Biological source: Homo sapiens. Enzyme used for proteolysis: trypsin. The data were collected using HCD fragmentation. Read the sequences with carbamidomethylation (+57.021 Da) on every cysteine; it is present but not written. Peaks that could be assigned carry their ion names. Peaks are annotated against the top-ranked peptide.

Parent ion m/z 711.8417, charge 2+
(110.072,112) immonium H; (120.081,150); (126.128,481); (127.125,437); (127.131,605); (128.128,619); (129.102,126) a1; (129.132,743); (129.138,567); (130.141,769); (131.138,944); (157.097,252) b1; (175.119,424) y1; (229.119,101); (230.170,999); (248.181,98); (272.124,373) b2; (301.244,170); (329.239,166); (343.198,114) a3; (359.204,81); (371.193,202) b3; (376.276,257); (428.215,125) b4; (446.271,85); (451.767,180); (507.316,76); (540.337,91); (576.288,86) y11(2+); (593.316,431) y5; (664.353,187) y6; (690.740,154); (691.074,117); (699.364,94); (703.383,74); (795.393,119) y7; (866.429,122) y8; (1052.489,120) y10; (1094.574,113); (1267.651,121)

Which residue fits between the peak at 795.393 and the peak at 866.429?
The residue matching the gap of 71.036 is alanine (A), residue mass 71.037.

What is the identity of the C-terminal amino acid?
Arginine, written R.

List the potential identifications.
[Carbamyl]-LDVGEAMAPPSHR (99%)

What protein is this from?
Proline-, glutamic acid- and leucine-rich protein 1 (PELP1, Q8IZL8), residues 499 to 511.

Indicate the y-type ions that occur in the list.
y1, y5, y6, y7, y8, y10 and y11.